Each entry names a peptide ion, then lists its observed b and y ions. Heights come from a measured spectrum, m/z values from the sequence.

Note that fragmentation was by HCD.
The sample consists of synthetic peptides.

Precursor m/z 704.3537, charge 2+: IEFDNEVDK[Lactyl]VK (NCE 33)
mz 1165.57, rel_int 100, assignment y9
mz 243.13, rel_int 88, assignment b2
mz 1018.51, rel_int 59, assignment y8
mz 561.32, rel_int 53, assignment y4
mz 660.39, rel_int 41, assignment y5
mz 903.48, rel_int 40, assignment y7
mz 446.30, rel_int 31, assignment y3
mz 1294.62, rel_int 30, assignment y10
mz 789.44, rel_int 23, assignment y6
mz 147.11, rel_int 23, assignment y1
mz 246.18, rel_int 15, assignment y2

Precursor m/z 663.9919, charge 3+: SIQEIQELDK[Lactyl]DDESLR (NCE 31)
mz 734.33, rel_int 100, assignment y6
mz 1049.47, rel_int 63, assignment y8
mz 458.22, rel_int 55, assignment b4
mz 619.30, rel_int 54, assignment y5
mz 201.12, rel_int 43, assignment b2
mz 375.24, rel_int 40, assignment y3
mz 934.45, rel_int 38, assignment y7
mz 504.28, rel_int 38, assignment y4
mz 175.12, rel_int 36, assignment y1
mz 329.18, rel_int 26, assignment b3
mz 467.73, rel_int 20, assignment y7 2+
mz 571.31, rel_int 19, assignment b5
mz 828.41, rel_int 17, assignment b7
mz 1162.56, rel_int 16, assignment y9
mz 288.20, rel_int 12, assignment y2
mz 1291.60, rel_int 11, assignment y10
mz 525.24, rel_int 9, assignment y8 2+
mz 581.78, rel_int 5, assignment y9 2+
mz 646.30, rel_int 5, assignment y10 2+
mz 699.37, rel_int 4, assignment b6
mz 1419.66, rel_int 4, assignment y11
mz 941.49, rel_int 4, assignment b8
mz 686.34, rel_int 4, assignment b11 2+
mz 1056.52, rel_int 3, assignment b9
mz 310.16, rel_int 2, assignment y5 2+
mz 710.33, rel_int 1, assignment y11 2+
mz 1532.74, rel_int 1, assignment y12
mz 367.67, rel_int 1, assignment y6 2+

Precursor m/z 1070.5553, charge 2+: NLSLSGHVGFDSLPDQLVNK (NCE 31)
mz 813.45, rel_int 100, assignment y7
mz 261.16, rel_int 85, assignment y2
mz 1332.68, rel_int 71, assignment y12
mz 808.43, rel_int 64, assignment b8
mz 1327.66, rel_int 64, assignment b13
mz 709.36, rel_int 60, assignment b7
mz 360.22, rel_int 36, assignment y3
mz 228.13, rel_int 32, assignment b2
mz 473.31, rel_int 30, assignment y4
mz 1013.56, rel_int 29, assignment y9
mz 601.37, rel_int 27, assignment y5
mz 1127.55, rel_int 27, assignment b11
mz 865.45, rel_int 24, assignment b9
mz 956.99, rel_int 23, assignment y18 2+
mz 147.11, rel_int 20, assignment y1
mz 1431.75, rel_int 19, assignment y13
mz 315.17, rel_int 18, assignment b3
mz 1780.89, rel_int 17, assignment b17
mz 1214.58, rel_int 14, assignment b12
mz 1539.74, rel_int 13, assignment b15
mz 856.93, rel_int 13, assignment y16 2+
mz 564.28, rel_int 12, assignment b11 2+
mz 1625.83, rel_int 12, assignment y15
mz 1012.52, rel_int 11, assignment b10
mz 1712.86, rel_int 9, assignment y16
mz 926.53, rel_int 8, assignment y8
mz 1667.80, rel_int 8, assignment b16
mz 1879.95, rel_int 8, assignment b18
mz 1275.66, rel_int 7, assignment y11
mz 784.91, rel_int 7, assignment y14 2+
mz 890.95, rel_int 7, assignment b17 2+
mz 716.38, rel_int 5, assignment y13 2+
mz 716.39, rel_int 5, assignment y6
mz 913.48, rel_int 5, assignment y17 2+
mz 770.38, rel_int 4, assignment b15 2+
mz 1568.81, rel_int 4, assignment y14
mz 638.33, rel_int 4, assignment y11 2+
mz 834.40, rel_int 4, assignment b16 2+
mz 428.25, rel_int 3, assignment b4
mz 664.34, rel_int 3, assignment b13 2+
mz 940.48, rel_int 1, assignment b18 2+
mz 515.28, rel_int 1, assignment b5

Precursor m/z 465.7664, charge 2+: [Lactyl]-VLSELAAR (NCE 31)
mz 646.35, rel_int 100, assignment y6
mz 559.32, rel_int 37, assignment y5
mz 759.44, rel_int 36, assignment y7
mz 430.28, rel_int 35, assignment y4
mz 285.18, rel_int 21, assignment b2
mz 175.12, rel_int 19, assignment y1
mz 317.19, rel_int 18, assignment y3
mz 172.10, rel_int 15, assignment b1
mz 246.16, rel_int 10, assignment y2
mz 614.34, rel_int 6, assignment b5
mz 372.21, rel_int 6, assignment b3
mz 501.26, rel_int 3, assignment b4
mz 380.22, rel_int 2, assignment y7 2+
mz 323.68, rel_int 2, assignment y6 2+
mz 685.38, rel_int 2, assignment b6
mz 215.64, rel_int 1, assignment y4 2+
mz 756.41, rel_int 1, assignment b7

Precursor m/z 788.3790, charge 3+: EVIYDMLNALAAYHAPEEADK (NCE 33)
mz 229.12, rel_int 100, assignment b2
mz 688.31, rel_int 97, assignment y6
mz 1201.55, rel_int 79, assignment y11
mz 759.35, rel_int 55, assignment y7
mz 1130.51, rel_int 52, assignment y10
mz 896.41, rel_int 48, assignment y8
mz 1314.63, rel_int 39, assignment y12
mz 1059.47, rel_int 39, assignment y9
mz 1499.71, rel_int 28, assignment y14
mz 929.94, rel_int 27, assignment y17 2+
mz 750.36, rel_int 27, assignment y14 2+
mz 1011.47, rel_int 25, assignment y18 2+
mz 1385.67, rel_int 23, assignment y13
mz 806.90, rel_int 20, assignment y15 2+
mz 342.20, rel_int 17, assignment b3
mz 262.14, rel_int 16, assignment y2
mz 872.42, rel_int 16, assignment y16 2+
mz 333.18, rel_int 13, assignment y3
mz 147.11, rel_int 13, assignment y1
mz 462.22, rel_int 11, assignment y4
mz 601.28, rel_int 11, assignment y11 2+
mz 657.82, rel_int 10, assignment y12 2+
mz 693.34, rel_int 8, assignment y13 2+
mz 448.71, rel_int 7, assignment y8 2+
mz 1068.01, rel_int 6, assignment y19 2+
mz 1612.80, rel_int 6, assignment y15
mz 565.76, rel_int 5, assignment y10 2+
mz 530.24, rel_int 3, assignment y9 2+
mz 591.26, rel_int 2, assignment y5
mz 505.27, rel_int 2, assignment b4
mz 620.29, rel_int 2, assignment b5
mz 864.42, rel_int 2, assignment b7
mz 1049.50, rel_int 1, assignment b9
mz 1858.86, rel_int 1, assignment y17

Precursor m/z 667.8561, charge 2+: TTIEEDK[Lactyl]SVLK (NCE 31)
mz 147.11, rel_int 100, assignment y1
mz 203.10, rel_int 93, assignment b2
mz 1019.53, rel_int 79, assignment y8
mz 890.48, rel_int 64, assignment y7
mz 1132.61, rel_int 47, assignment y9
mz 761.44, rel_int 34, assignment y6
mz 316.19, rel_int 17, assignment b3
mz 446.30, rel_int 16, assignment y4
mz 646.41, rel_int 16, assignment y5
mz 260.20, rel_int 11, assignment y2
mz 1075.52, rel_int 7, assignment b9
mz 889.41, rel_int 7, assignment b7
mz 510.27, rel_int 5, assignment y8 2+
mz 445.75, rel_int 5, assignment y7 2+
mz 1233.66, rel_int 3, assignment y10
mz 359.27, rel_int 2, assignment y3
mz 976.45, rel_int 1, assignment b8

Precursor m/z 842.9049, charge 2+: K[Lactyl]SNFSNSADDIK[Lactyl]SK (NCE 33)
mz 1136.54, rel_int 100, assignment y10
mz 434.26, rel_int 95, assignment y3
mz 402.20, rel_int 90, assignment b3
mz 288.16, rel_int 75, assignment b2
mz 935.47, rel_int 51, assignment y8
mz 234.14, rel_int 49, assignment y2
mz 1049.51, rel_int 47, assignment y9
mz 547.34, rel_int 41, assignment y4
mz 848.44, rel_int 41, assignment y7
mz 1283.61, rel_int 39, assignment y11
mz 549.27, rel_int 34, assignment b4
mz 1397.65, rel_int 33, assignment y12
mz 777.40, rel_int 32, assignment y6
mz 662.37, rel_int 31, assignment y5
mz 1484.69, rel_int 24, assignment y13
mz 147.11, rel_int 17, assignment y1
mz 636.30, rel_int 6, assignment b5
mz 750.34, rel_int 4, assignment b6
mz 837.37, rel_int 2, assignment b7
mz 1251.55, rel_int 2, assignment b11
mz 1451.66, rel_int 2, assignment b12
mz 642.31, rel_int 2, assignment y11 2+
mz 1023.44, rel_int 1, assignment b9

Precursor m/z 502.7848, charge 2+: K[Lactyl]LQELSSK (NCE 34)
mz 691.36, rel_int 100, assignment y6
mz 804.45, rel_int 63, assignment y7
mz 321.18, rel_int 54, assignment y3
mz 563.30, rel_int 37, assignment y5
mz 434.26, rel_int 37, assignment y4
mz 314.21, rel_int 26, assignment b2
mz 234.14, rel_int 26, assignment y2
mz 147.11, rel_int 21, assignment y1
mz 442.27, rel_int 20, assignment b3
mz 571.31, rel_int 12, assignment b4